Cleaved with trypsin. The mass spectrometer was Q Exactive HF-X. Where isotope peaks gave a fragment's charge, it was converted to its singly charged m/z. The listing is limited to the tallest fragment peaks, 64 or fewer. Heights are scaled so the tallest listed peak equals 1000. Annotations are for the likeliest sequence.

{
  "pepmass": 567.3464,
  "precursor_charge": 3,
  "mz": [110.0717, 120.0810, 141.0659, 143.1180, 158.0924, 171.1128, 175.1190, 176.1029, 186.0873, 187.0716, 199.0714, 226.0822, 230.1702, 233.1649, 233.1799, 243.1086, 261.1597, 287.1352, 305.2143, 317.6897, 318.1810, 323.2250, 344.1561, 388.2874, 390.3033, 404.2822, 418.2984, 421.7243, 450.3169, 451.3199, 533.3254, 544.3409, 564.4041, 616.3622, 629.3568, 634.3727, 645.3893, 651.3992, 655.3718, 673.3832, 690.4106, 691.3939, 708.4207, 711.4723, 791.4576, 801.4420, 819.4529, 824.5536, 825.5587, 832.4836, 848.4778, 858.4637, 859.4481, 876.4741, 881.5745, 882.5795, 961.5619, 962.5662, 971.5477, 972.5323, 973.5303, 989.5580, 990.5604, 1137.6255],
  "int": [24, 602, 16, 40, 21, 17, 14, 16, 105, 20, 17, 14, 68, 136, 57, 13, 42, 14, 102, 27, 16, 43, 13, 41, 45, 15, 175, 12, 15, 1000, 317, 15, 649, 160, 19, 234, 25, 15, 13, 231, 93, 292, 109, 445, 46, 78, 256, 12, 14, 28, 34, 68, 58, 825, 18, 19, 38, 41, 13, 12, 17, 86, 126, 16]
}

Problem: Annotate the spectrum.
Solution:
- 451.3199: y1 +K[+304.2071]
- 564.4041: y2 +L
- 711.4723: y3 +F
- 824.5536: y4 +L
- 881.5745: y5 +G
- 418.2984: b1 +[+304.2071]-L
- 533.3254: b2 +D
- 634.3727: b3 +T
- 691.3939: b4 +G
- 819.4529: b5 +Q
- 876.4741: b6 +G
- 989.5580: b7 +L
- 616.3622: b3-H2O
- 673.3832: b4-H2O
- 801.4420: b5-H2O
- 858.4637: b6-H2O
- 859.4481: b6-NH3
- 971.5477: b7-H2O
- 972.5323: b7-NH3
- 390.3033: a1
- 791.4576: a5
- 848.4778: a6
- 961.5619: a7
- 143.1180: int GL-CO
- 158.0924: int GQ-CO
- 171.1128: int GL
- 186.0873: int GQ
- 233.1649: int LF-CO
- 243.1086: int GQG
- 261.1597: int LF
- 287.1352: int TGQ
- 318.1810: int GLF
- 344.1561: int TGQG
- 120.0810: immonium F
- 305.2143: whole tag
- 882.5795: y5 isotope
- 962.5662: a7 isotope

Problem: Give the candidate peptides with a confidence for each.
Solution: [+304.2071]-LDTGQGLFLK[+304.2071] [0.99]